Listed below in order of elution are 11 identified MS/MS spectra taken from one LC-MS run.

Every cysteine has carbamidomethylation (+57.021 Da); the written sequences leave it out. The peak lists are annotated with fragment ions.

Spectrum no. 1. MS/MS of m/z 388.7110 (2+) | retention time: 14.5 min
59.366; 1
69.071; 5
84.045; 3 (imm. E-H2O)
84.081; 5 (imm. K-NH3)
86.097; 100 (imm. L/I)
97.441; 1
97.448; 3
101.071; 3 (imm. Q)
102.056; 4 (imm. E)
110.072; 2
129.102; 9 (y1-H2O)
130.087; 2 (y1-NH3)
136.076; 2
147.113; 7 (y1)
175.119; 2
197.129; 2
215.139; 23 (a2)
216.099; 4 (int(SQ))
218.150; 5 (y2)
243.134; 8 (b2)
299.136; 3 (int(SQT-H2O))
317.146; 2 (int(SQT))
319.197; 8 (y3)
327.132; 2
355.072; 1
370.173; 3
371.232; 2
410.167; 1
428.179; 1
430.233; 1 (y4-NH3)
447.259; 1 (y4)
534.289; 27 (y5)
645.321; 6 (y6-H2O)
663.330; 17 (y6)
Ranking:
- IESQTAK, 0.99
Error: -0.2 ppm | Explained intensity: 90%

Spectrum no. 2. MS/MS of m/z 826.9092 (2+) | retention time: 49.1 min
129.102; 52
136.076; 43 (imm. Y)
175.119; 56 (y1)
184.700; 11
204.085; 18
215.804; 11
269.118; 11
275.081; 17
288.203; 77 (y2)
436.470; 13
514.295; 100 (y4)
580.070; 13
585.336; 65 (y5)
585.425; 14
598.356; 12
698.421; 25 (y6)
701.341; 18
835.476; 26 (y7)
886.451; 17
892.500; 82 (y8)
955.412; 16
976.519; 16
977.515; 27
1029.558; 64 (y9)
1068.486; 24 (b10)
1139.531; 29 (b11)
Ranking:
- ASYSSQHGHLAPELR, 0.99
Error: -1.7 ppm | Explained intensity: 69%

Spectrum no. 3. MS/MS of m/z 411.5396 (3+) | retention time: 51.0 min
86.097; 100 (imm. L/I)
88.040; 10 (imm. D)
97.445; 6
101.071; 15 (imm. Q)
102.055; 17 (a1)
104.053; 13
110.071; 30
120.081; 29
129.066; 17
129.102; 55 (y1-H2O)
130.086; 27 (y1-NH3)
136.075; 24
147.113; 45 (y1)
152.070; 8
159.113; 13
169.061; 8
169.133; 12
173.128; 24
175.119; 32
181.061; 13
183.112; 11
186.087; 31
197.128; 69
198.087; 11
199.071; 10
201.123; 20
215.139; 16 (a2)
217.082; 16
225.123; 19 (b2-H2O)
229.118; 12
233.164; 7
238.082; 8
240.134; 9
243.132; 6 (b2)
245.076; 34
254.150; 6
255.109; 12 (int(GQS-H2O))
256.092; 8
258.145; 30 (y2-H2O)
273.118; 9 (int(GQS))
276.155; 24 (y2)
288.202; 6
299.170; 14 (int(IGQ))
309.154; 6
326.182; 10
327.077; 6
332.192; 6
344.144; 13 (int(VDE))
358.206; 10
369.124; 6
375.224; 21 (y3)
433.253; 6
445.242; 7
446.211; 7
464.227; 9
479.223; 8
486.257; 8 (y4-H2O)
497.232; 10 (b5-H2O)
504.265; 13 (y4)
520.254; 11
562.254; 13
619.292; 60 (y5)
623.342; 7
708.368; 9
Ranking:
- EIGQSVDEVEK, 0.99
Error: +3.0 ppm | Explained intensity: 46%

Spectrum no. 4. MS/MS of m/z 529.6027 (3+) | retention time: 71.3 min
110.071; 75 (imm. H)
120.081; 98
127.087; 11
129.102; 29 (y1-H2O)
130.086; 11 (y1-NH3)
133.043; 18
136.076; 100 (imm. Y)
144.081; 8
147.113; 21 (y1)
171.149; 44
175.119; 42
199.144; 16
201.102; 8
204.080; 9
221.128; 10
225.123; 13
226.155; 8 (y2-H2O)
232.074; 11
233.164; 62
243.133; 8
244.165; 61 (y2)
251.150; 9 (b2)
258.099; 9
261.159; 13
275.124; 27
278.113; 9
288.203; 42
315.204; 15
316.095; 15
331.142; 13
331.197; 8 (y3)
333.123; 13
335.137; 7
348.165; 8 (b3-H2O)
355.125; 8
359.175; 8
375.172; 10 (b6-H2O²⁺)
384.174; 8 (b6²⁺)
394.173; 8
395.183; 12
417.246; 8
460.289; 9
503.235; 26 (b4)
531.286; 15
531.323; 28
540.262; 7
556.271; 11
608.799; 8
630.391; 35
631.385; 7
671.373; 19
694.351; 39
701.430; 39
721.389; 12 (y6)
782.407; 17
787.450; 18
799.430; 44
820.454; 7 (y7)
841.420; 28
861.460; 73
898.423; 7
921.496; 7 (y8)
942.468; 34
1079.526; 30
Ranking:
- HLDHYTVYNLSPK, 0.99
Error: -1.6 ppm | Explained intensity: 28%

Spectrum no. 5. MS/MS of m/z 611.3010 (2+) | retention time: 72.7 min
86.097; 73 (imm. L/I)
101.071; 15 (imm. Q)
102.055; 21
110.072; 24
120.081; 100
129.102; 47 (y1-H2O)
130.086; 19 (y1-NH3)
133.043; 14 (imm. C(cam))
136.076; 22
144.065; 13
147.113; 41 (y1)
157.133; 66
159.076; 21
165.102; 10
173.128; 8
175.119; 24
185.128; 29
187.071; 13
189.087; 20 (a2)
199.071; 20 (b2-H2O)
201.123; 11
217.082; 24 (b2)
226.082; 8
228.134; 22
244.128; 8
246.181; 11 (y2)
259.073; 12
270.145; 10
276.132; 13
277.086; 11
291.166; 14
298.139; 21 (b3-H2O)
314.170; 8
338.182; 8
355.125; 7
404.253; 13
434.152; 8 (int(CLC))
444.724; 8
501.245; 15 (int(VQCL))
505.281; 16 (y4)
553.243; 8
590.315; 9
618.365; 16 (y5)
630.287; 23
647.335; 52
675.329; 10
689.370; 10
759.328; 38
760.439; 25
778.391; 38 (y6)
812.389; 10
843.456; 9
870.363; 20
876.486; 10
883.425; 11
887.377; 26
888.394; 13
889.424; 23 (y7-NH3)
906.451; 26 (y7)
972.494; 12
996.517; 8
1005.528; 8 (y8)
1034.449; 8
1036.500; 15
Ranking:
- DTVQCLCVVK, 0.99
Error: -1.5 ppm | Explained intensity: 36%

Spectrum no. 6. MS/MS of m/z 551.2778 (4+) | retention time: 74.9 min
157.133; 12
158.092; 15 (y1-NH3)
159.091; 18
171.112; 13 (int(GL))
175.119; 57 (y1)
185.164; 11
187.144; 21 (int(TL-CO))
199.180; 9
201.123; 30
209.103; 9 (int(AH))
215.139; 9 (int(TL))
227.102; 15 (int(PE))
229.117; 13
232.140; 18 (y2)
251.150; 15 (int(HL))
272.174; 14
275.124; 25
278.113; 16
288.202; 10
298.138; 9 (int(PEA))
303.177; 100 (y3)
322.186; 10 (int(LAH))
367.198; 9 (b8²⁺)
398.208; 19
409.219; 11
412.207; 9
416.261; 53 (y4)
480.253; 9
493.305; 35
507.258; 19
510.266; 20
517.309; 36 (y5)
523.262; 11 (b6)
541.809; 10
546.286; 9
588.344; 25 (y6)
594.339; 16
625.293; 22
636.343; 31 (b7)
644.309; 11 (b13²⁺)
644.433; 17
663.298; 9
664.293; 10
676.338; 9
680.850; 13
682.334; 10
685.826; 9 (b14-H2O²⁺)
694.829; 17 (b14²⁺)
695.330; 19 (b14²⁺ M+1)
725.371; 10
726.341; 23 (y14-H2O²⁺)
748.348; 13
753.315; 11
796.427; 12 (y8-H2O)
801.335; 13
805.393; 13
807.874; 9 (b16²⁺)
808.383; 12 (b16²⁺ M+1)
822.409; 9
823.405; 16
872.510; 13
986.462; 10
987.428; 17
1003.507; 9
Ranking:
- GSGLAHLPSSNHETPEATLAGR, 0.99
Error: -0.2 ppm | Explained intensity: 51%

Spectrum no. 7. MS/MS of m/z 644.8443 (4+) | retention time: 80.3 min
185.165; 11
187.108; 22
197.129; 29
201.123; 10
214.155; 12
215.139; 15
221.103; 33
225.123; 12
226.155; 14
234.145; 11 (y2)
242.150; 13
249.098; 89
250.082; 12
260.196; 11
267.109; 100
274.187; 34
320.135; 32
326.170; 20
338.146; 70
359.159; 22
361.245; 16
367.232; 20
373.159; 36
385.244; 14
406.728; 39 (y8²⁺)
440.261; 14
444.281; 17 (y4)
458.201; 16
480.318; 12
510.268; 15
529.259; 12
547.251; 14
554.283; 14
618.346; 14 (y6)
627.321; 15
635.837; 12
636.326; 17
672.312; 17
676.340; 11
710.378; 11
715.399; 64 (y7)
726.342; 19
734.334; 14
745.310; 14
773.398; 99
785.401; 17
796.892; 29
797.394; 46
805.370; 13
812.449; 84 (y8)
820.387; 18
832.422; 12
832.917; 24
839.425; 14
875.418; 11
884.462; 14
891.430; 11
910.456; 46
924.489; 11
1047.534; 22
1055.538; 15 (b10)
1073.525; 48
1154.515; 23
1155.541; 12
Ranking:
- MPSMQKPALAPKPASQTPPSSPLSK, 0.90
Error: -0.8 ppm | Explained intensity: 15%

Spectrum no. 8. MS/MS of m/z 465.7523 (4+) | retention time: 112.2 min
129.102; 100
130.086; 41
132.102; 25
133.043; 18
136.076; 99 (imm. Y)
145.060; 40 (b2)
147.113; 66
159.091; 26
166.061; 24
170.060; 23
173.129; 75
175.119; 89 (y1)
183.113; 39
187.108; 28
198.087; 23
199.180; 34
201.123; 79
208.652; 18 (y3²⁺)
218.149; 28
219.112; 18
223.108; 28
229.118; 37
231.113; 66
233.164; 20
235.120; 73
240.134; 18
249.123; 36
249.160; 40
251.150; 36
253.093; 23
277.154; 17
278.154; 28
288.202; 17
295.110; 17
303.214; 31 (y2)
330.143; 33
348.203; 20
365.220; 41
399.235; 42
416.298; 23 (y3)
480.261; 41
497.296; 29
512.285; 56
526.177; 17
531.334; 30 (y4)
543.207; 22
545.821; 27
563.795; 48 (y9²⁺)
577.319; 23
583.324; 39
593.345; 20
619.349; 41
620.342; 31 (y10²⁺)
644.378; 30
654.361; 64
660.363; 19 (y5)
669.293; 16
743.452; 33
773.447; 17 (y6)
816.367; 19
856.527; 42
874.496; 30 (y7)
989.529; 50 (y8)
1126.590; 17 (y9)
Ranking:
- SGSLLYLHDTLEDIKR, 0.99
Error: +0.7 ppm | Explained intensity: 24%

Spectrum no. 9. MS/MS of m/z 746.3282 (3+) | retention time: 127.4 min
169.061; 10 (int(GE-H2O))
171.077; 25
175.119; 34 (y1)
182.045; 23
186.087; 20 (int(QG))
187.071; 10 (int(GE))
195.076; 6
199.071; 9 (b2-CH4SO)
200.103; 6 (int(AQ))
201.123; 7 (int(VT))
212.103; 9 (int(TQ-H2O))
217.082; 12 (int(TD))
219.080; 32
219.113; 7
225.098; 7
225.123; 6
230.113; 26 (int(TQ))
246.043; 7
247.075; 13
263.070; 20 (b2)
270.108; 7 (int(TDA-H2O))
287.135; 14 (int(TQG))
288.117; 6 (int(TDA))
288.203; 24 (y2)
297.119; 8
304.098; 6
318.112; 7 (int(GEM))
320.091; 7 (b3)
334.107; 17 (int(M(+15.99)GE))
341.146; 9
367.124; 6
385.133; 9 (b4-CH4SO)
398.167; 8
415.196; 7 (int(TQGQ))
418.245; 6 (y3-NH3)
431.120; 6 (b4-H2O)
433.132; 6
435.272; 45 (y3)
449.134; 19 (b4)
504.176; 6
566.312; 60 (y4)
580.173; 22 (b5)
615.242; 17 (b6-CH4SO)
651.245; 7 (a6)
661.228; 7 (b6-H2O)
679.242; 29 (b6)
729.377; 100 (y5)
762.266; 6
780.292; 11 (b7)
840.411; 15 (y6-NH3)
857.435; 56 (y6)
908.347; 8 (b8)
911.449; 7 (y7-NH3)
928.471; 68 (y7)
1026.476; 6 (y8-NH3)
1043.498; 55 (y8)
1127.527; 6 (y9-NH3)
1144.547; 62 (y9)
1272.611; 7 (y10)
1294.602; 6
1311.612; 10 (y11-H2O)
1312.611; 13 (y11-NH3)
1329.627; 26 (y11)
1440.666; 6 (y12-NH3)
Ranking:
- DM(+15.99)GEMVTQGQTDAQYMFLR, 0.98
Error: +1.3 ppm | Explained intensity: 83%

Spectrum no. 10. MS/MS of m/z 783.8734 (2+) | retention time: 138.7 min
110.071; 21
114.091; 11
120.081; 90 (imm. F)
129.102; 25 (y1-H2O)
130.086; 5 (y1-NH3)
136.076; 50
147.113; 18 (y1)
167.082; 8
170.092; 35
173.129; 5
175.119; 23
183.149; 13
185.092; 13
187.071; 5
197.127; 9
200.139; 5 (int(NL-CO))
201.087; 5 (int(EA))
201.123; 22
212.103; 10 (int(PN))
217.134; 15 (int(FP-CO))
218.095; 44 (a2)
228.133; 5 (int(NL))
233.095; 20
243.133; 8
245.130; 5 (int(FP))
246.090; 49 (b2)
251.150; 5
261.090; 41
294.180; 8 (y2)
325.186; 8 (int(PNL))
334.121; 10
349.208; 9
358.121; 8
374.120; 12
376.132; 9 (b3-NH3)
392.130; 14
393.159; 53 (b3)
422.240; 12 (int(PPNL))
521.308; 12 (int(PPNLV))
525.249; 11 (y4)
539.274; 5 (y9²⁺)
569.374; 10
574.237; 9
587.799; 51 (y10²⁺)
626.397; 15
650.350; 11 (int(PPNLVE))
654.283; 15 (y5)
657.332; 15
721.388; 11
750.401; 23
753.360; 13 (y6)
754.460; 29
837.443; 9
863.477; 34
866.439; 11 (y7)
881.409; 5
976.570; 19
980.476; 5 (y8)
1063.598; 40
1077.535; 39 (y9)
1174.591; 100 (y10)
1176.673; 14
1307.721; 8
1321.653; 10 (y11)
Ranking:
- NMFPPNLVEACFK, 0.99
Error: -3.1 ppm | Explained intensity: 53%
Another precursor seems to contribute: EMMLSIINSSITTK (2+), giving b2 261.090, y3 349.208, b3 392.130, y7 750.401, y8 863.477, y9 976.570, y10 1063.598, y11 1176.673, y12 1307.721

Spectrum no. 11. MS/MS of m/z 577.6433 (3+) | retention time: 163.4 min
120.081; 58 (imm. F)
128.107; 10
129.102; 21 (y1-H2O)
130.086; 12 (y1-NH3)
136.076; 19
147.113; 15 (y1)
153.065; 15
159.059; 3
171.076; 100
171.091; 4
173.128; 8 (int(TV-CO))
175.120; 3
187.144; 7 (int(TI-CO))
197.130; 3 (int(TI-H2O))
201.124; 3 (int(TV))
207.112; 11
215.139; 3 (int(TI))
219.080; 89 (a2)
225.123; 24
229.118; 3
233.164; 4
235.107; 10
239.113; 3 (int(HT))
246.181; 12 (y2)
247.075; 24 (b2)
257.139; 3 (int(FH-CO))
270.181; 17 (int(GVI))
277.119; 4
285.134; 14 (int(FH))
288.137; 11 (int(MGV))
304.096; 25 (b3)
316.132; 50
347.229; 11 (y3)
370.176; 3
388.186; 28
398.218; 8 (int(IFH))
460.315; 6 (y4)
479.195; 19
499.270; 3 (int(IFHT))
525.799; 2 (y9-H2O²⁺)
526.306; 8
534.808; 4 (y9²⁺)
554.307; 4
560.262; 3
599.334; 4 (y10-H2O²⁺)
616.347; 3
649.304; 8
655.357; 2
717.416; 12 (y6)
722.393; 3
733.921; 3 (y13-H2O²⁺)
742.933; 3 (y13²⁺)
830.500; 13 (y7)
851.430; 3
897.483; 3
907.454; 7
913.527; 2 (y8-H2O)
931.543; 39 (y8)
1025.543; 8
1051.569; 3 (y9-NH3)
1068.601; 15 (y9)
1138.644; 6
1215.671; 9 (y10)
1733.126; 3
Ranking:
- DMGVIFHTIEQLTVK, 0.99
Error: +0.4 ppm | Explained intensity: 56%

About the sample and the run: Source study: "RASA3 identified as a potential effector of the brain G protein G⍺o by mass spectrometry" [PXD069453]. The sample is from Mus musculus. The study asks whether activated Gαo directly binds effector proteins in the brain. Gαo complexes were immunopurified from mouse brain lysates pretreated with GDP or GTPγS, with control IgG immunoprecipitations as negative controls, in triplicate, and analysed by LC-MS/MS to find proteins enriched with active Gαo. Proteins were subjected to digestion with trypsin. Fragmentation by HCD; spectra measured on Q Exactive Plus.